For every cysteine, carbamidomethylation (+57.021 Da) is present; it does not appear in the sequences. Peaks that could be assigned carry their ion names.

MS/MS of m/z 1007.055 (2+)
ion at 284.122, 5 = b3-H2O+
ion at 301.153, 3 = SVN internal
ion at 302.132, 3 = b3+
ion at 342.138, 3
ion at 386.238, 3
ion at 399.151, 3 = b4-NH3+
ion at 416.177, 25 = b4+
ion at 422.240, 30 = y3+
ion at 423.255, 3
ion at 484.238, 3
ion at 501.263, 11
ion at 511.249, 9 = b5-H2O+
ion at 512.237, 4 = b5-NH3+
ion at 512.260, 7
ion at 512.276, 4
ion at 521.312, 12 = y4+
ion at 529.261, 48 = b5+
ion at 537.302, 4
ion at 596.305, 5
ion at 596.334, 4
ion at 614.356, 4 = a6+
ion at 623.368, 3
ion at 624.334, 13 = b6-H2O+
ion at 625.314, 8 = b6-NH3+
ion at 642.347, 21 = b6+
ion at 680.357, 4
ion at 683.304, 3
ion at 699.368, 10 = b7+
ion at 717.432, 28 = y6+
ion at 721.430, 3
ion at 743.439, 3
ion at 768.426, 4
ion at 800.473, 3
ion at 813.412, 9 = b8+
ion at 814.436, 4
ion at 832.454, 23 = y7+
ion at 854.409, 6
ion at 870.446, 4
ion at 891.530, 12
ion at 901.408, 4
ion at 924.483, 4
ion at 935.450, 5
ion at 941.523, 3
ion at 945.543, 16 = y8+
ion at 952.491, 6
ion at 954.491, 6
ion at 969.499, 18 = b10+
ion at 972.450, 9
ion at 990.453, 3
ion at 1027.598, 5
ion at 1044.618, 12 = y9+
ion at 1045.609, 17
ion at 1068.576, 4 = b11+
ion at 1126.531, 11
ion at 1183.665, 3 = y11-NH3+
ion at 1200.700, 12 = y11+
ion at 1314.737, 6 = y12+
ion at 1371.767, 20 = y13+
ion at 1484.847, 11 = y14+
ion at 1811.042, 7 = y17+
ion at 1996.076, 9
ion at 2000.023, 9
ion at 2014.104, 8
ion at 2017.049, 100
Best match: DSVNIIGNGVVIDPVVFQK (99%)
Mods: none
Calculated monoisotopic mass: 2012.0942 Da
Share of listed intensity explained: 55%
Cleavages seen: 13 of 18
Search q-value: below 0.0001
Source protein: Adenylosuccinate synthetase (purA, A5FHR3)
Organism: Flavobacterium johnsoniae

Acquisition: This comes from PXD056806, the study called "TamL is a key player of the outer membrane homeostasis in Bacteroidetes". Sample from Flavobacterium johnsoniae. enzyme=trypsin. Spectra from timsTOF Pro.